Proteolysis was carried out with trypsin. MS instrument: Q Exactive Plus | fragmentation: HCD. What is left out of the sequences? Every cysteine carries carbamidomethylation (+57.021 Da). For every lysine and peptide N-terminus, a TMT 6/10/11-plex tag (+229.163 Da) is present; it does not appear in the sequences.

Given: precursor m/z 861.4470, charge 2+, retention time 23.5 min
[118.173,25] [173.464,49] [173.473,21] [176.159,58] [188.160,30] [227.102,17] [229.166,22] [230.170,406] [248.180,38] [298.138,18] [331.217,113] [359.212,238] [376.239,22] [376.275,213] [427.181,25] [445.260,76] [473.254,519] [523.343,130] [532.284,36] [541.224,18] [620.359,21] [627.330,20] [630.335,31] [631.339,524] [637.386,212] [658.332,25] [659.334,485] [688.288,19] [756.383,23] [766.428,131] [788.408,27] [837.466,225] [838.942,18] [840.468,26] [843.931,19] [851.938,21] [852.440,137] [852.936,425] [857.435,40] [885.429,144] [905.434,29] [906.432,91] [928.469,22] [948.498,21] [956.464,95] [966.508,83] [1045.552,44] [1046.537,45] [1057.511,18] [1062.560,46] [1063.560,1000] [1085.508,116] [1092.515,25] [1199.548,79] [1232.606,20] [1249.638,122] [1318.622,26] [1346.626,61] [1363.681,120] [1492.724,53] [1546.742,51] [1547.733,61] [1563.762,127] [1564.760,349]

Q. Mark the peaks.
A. y1 at 376.275, y2 at 523.343, y3 at 637.386, y4 at 766.428, y5 at 837.466, y6 at 966.508, y7 at 1063.560, y7(2+) at 532.284, y8 at 1249.638, y9 at 1363.681, b1 at 359.212, b2 at 473.254, b3 at 659.334, b4 at 756.383, b5 at 885.429, b6 at 956.464, b7 at 1085.508, b8 at 1199.548, b9 at 1346.626, y3-NH3 at 620.359, y6-H2O at 948.498, y7-H2O at 1045.552, y7-NH3 at 1046.537, y8-NH3 at 1232.606, a1 at 331.217, a2 at 445.260, a3 at 631.339, a5 at 857.435, a6 at 928.469, a7 at 1057.511, a9 at 1318.622, p-H2O(2+) at 852.440, p-NH3(2+) at 852.936, internal PE at 227.102, internal PEA at 298.138, internal PEAE at 427.181, internal PEAEN at 541.224, internal PEAENF at 688.288, cleaved tag at 230.170

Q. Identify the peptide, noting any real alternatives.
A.
* ENWPEAENFK 99%

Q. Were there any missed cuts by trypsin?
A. No site was missed.

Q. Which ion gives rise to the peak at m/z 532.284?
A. m/z 532.284 is identified as y7(2+), representing the last 7 residues (PEAENFK), charge 2+.

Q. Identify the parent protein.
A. cyclin-dependent kinase (CTHT_0036610, G0S7K2, Chaetomium thermophilum), residues 318 to 327.